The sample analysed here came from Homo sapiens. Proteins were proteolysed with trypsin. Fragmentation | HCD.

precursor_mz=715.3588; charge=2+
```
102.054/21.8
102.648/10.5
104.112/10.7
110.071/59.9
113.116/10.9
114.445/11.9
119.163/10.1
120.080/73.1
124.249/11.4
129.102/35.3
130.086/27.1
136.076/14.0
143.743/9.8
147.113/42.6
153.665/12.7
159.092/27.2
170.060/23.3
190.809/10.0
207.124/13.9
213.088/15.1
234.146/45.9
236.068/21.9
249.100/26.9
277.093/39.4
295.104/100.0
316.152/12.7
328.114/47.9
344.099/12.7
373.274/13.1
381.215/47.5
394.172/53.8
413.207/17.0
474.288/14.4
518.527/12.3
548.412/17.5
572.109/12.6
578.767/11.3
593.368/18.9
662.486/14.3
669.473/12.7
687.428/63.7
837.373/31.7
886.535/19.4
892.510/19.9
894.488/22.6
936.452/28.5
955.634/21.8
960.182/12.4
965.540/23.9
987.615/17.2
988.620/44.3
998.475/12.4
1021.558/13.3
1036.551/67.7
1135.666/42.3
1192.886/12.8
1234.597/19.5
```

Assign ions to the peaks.
110.071 (imm. H); 120.080 (imm. F); 129.102 (y1-H2O); 130.086 (y1-NH3); 147.113 (y1); 159.092 (imm. W); 234.146 (y2); 277.093 (b2-H2O); 295.104 (b2); 381.215 (y3); 394.172 (b3); 593.368 (y5); 1036.551 (y9)

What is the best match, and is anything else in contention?
(ac)-DHVAAWDVIFSK [confident, 99%]

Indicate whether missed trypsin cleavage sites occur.
There are none.

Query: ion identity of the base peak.
The identity of the m/z 295.104 peak is b2: the first 2 residues (DH), charge 1+.

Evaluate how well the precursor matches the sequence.
m/z (calc) = 715.3592; error = -0.5 ppm.

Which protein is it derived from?
Cholesterol side-chain cleavage enzyme, mitochondrial (CYP11A1, P05108), residues 265 to 276.